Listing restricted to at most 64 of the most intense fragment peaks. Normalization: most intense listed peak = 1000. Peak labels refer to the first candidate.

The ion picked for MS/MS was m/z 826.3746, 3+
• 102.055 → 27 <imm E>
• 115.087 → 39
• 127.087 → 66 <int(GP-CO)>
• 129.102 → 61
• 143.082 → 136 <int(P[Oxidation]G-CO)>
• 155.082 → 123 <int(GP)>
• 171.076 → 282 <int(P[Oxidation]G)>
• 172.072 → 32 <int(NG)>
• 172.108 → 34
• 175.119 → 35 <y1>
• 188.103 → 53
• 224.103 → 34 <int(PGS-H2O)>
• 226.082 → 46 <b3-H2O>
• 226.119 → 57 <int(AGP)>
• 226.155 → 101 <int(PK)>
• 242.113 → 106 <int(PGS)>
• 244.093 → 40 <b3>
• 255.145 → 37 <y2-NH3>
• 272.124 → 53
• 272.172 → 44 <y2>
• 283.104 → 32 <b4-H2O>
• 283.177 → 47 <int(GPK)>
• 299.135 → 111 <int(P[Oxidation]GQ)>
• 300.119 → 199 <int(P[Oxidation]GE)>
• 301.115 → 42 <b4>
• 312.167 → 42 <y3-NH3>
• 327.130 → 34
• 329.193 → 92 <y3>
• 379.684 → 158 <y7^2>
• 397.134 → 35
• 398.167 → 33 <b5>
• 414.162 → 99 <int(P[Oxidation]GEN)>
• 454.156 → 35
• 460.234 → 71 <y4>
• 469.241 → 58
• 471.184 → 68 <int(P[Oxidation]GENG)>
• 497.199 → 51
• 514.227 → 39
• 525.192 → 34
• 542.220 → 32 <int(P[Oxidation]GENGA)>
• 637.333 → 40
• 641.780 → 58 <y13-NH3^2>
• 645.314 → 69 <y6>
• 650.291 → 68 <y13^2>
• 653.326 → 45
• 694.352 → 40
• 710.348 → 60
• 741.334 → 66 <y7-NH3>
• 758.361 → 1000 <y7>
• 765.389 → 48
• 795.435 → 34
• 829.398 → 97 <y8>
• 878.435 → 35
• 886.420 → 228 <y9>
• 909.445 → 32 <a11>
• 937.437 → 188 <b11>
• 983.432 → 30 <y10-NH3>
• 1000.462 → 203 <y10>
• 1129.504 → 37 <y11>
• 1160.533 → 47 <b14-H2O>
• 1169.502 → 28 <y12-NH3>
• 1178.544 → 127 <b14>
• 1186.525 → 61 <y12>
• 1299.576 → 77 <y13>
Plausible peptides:
1. GDAGPAGPKGEPGSP[Oxidation]GENGAP[Oxidation]GQMGPR (0.90)
Modified residues: oxidation on P15 and oxidation on P21
Calculated monoisotopic mass: 2476.1037 Da
Intensity explained: 85%
Cleavages seen: 16 of 26
Organism: Homo sapiens
Precursor neutral mass: 2476.102 Da

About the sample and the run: The sample originates from Homo sapiens. Sample details: material: anterior tibialis tendon; extract: fascicle (laser capture). The proteins were cleaved with trypsin. MS instrument: Q Exactive.